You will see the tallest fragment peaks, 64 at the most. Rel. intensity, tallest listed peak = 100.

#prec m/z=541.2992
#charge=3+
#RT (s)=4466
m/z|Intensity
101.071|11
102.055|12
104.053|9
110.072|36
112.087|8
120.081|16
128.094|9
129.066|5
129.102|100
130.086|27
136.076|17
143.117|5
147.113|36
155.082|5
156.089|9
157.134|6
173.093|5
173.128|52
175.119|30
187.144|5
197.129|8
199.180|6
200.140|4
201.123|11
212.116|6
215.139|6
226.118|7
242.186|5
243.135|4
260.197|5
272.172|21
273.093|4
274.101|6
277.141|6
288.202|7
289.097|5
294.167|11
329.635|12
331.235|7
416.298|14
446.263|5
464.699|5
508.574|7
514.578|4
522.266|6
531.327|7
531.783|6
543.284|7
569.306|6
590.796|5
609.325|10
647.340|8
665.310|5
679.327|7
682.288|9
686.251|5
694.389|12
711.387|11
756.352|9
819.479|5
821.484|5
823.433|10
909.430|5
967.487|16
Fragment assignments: 147.113 y1+; 260.197 y2+; 331.235 y3+; 446.263 y4+; 609.325 y5+; 590.796 y10++; 647.340 y11++; 711.387 y12++; 201.123 b2+; 129.102 y1-H2O+; 130.086 y1-NH3+; 242.186 y2-H2O+; 173.128 a2+; 102.055 Imm-E; 136.076 Imm-Y
Sequence: SLKIEAENKYDAIK, firm
Mods: none; Chemical formula: C72H120N18O24; Bonds covered: 8 of 13; Organism: Homo sapiens; Measured neutral mass: 1620.876 Da; Order not shown by the fragments: S1-L2, E5-K9

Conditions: Biological source: Homo sapiens. Sample details: strain: primary erythroid progenitor (CFU-E) cells; material: whole cell lysate; clinical group: healthy donor; treatment: unstimulated, growth factor deprived; method: label-free LC-MS/MS, Q Exactive. Enzyme: trypsin. Tandem mass spectra were obtained by HCD.